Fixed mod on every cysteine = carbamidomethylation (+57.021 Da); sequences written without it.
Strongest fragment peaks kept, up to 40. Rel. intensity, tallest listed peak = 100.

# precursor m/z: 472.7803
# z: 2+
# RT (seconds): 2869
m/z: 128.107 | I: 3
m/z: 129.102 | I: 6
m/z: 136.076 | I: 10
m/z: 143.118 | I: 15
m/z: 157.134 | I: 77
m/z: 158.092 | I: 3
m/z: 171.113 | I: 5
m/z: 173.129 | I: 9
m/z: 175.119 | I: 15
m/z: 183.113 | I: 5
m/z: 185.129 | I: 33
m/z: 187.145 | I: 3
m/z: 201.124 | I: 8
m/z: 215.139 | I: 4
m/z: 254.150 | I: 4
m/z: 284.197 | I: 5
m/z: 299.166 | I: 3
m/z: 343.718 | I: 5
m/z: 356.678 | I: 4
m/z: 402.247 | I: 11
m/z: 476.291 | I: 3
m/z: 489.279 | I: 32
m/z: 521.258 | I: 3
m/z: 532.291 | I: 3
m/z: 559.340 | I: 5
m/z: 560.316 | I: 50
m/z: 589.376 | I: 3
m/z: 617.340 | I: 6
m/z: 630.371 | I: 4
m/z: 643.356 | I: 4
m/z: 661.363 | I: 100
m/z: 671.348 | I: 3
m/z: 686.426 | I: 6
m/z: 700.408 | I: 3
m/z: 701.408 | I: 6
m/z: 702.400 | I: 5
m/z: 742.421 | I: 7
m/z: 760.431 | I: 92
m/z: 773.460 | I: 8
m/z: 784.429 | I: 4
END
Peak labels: y7 at 661.36 | y8 at 760.43 | a2 at 157.13 | y6 at 560.32 | b2 at 185.13 | y5 at 489.28 | internal-GL-CO at 143.12 | y1 at 175.12 | y4 at 402.25 | internal-VT-CO at 173.13 | internal-VT at 201.12 | y8-H2O at 742.42 | internal-GL at 171.11 | internal-VT-H2O at 183.11 | b3 at 284.20 | y7-H2O at 643.36 | y1-NH3 at 158.09
Possible identities:
1. AIVTASGGLR (99%)
PTMs: none
Chemical formula: C40H73N13O13
Precursor error: +1.0 ppm
Matched intensity: 82%
Bonds covered: 6 of 9
Protein: Uncharacterized protein Rv2576c (Rv2576c, P9WL83)
Location: 113-122
Species: Mycobacterium tuberculosis
Precursor neutral mass: 943.546 Da

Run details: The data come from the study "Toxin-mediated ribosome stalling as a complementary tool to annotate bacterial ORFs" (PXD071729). The biological source of the sample is Mycobacterium tuberculosis H37Rv. Proteins were digested with trypsin. Instrument used: Orbitrap Eclipse.